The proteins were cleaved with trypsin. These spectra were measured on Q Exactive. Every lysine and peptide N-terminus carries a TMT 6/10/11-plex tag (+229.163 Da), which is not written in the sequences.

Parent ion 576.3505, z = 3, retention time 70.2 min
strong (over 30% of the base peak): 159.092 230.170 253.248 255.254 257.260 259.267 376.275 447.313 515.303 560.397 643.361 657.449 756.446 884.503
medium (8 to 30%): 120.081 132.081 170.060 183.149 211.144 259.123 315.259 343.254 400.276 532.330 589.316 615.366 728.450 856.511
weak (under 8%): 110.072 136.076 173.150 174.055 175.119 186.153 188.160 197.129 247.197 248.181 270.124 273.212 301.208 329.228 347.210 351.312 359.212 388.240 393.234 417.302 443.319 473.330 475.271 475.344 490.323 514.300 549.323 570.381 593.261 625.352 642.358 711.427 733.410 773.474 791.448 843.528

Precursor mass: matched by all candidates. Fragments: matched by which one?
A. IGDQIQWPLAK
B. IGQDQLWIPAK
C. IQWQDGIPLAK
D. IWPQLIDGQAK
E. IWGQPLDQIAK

Result: A, IGDQIQWPLAK.

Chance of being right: 99%
What each peak is: immonium W (159.092) | PL-CO internal (183.149) | PL internal (211.144) | whole tag (230.170) | a1 (315.259) | y4++ (329.228) | b1 (343.254) | y1 (376.275) | b2 (400.276) | y2 (447.313) | b3 (515.303) | y3 (560.397) | a4 (615.366) | b4-H2O (625.352) | b4 (643.361) | y4 (657.449) | a5 (728.450) | b5 (756.446) | y5 (843.528) | a6 (856.511) | b6 (884.503)